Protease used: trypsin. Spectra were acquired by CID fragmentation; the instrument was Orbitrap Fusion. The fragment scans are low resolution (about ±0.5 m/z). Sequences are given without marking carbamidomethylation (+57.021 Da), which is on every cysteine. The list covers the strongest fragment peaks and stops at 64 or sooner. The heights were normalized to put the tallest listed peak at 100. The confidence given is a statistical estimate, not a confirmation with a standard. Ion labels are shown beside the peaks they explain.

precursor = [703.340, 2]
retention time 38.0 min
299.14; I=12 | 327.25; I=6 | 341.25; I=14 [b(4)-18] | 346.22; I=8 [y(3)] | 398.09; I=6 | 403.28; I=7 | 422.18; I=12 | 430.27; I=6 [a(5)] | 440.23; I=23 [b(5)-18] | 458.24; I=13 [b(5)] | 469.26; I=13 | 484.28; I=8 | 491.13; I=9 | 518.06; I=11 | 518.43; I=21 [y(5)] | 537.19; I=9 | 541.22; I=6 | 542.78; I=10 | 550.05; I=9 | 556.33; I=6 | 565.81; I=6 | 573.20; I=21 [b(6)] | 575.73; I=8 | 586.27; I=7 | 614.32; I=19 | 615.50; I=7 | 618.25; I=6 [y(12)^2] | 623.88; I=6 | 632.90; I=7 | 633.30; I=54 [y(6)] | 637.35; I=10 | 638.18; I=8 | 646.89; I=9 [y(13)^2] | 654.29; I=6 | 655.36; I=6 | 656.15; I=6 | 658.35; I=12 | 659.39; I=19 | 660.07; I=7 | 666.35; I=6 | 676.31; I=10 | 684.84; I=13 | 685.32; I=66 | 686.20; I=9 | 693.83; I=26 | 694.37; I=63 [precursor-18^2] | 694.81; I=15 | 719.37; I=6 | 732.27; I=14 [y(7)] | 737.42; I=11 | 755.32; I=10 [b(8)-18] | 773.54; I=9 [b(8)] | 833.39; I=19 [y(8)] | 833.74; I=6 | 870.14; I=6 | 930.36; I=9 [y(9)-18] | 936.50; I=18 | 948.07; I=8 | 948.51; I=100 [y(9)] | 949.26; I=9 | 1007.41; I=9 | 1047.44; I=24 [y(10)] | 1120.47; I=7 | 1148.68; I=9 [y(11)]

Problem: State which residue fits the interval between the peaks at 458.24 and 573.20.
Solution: Observed 114.96, residue mass 115.03, matched to aspartate (D).

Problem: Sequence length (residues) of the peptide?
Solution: 14 amino acid residues.

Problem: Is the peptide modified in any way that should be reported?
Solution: None.

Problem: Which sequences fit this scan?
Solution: LGSTVDTVDGDAQK
Match probability: 99%

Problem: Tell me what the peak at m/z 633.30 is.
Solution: At m/z 633.30: y(6), corresponding to the last 6 residues (DGDAQK), charge 1+.

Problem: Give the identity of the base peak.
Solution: The ion observed at m/z 948.51 is y(9). It represents the last 9 residues (DTVDGDAQK), charge 1+.

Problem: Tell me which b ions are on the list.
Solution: b5, b6 and b8.

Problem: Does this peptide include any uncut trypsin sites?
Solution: Zero missed sites.